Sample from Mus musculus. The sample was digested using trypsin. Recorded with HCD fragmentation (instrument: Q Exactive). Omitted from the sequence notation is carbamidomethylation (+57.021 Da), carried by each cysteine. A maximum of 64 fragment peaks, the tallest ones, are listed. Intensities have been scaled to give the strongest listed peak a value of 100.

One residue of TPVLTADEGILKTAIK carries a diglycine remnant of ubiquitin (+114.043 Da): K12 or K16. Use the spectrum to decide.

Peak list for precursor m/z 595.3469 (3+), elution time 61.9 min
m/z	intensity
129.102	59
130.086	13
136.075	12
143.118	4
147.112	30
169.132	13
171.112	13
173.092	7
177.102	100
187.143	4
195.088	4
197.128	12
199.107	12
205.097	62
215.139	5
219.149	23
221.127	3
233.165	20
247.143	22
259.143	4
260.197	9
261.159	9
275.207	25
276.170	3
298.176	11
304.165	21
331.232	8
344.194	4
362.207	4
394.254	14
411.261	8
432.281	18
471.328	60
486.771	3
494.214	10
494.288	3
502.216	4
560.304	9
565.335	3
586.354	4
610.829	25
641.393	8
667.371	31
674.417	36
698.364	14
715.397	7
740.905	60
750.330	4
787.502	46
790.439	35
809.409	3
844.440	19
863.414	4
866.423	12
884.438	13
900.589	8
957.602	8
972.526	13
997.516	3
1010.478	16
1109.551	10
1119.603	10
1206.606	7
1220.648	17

The modification must be on K12, not on K16, to fit y1 at 147.112, y2 at 260.197 and y4 at 432.281. K12 bears the modification, and the peptide is TPVLTADEGILK(+114.04)TAIK.

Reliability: probable, 90%
Fragment annotation: 129.102 (y1-H2O), 787.502 (y6), 674.417 (y5), 147.112 (y1), 432.281 (y4), 698.364 (b7), 394.254 (y6++), 884.438 (b9), 130.086 (y1-NH3), 171.112 (a2), 866.423 (b9-H2O), 199.107 (b2), 298.176 (b3), 260.197 (y2), 900.589 (y7), 957.602 (y8), 331.232 (y3), 411.261 (b4), 997.516 (b10), 565.335 (b6-H2O), 809.409 (b8-H2O)
Another precursor seems to contribute: GFVFITFKEEDPVKK/3 at m/z 595.32, with 205.097 (b2), 275.207 (y2), 304.165 (b3), 471.328 (y4), 586.354 (y5), 715.397 (y6), 844.440 (y7), 1119.603 (y9), 1220.648 (y10)